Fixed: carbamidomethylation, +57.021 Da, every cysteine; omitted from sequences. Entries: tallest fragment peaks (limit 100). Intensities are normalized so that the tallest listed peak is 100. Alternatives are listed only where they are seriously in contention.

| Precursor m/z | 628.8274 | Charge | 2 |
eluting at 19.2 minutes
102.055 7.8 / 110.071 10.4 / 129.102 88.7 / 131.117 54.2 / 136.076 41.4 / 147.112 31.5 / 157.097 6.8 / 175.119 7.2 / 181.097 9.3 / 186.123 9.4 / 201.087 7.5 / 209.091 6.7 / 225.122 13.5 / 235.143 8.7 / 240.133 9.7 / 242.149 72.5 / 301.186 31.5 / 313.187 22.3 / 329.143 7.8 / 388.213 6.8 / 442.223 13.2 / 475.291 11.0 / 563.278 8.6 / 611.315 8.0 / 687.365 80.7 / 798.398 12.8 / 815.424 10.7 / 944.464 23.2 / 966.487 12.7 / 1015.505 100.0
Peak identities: 147.112 [y1 +K], 301.186 [y3 +PG], 388.213 [y4 +S], 687.365 [y7 +PTT], 815.424 [y8 +Q], 944.464 [y9 +E], 1015.505 [y10 +A], 242.149 [b2 +LQ], 313.187 [b3 +A], 442.223 [b4 +E], 129.102 [y1-H2O], 186.123 [y2-H2O], 798.398 [y8-NH3], 563.278 [y11-H2O(2+)], 225.122 [b2-NH3], 201.087 [internal AE], 329.143 [internal QAE], 102.055 [immonium E]
Shortlist:
- LQAEQPTTSPGK 99%
Modified residues: none
Elemental formula: C53H89N15O20
Calculated monoisotopic mass: 1255.6408 Da
Intensity explained: 75%
Backbone bonds with an ion: 7 of 11
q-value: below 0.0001

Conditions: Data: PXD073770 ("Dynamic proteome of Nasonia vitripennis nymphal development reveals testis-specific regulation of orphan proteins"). The sample was taken from Nasonia vitripennis. Cleaved with trypsin. Spectra from Q Exactive HF.